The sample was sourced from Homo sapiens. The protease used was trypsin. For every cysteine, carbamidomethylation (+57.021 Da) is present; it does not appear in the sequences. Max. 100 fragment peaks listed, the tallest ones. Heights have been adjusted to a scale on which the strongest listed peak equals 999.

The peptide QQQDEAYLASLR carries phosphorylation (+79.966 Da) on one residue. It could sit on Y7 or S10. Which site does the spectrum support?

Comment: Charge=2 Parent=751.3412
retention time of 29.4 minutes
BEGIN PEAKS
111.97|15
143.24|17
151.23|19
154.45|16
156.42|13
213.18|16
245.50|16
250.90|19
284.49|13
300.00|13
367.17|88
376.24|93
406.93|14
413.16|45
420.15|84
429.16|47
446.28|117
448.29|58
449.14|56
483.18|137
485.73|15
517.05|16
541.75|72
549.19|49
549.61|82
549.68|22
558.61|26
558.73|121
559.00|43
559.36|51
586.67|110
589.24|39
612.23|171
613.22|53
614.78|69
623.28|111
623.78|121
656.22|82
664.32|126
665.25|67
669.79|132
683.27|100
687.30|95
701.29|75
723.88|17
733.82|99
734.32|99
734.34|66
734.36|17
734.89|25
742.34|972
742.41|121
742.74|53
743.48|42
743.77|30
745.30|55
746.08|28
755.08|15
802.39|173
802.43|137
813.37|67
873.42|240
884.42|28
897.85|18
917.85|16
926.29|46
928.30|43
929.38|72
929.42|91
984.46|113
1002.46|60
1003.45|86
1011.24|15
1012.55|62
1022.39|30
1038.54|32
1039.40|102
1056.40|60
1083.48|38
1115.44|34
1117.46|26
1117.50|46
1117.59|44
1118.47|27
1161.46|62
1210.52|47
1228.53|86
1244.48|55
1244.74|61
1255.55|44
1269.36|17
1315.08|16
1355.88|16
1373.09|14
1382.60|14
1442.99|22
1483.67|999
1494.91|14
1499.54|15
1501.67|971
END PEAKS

On the basis of y4 at 446.28, y5 at 559.36 and b8 at 1056.40, the site that fits is Y7, not S10. Y7 bears the modification, and the peptide is QQQDEAY(ph)LASLR.

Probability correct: 0.99
Ions assigned: 367.17 b3-H2O; 446.28 y4; 483.18 b4-NH3; 559.36 y5; 612.23 b5-NH3; 623.28 y10(2+); 623.78 y10(2+) isotope; 683.27 b6-NH3; 687.30 y11(2+); 742.34 precursor-H2O(2+); 802.39 y6; 873.42 y7; 926.29 b7-NH3; 984.46 y8-H2O; 1002.46 y8; 1056.40 b8; 1117.50 y9; 1228.53 y10-NH3; 1501.67 precursor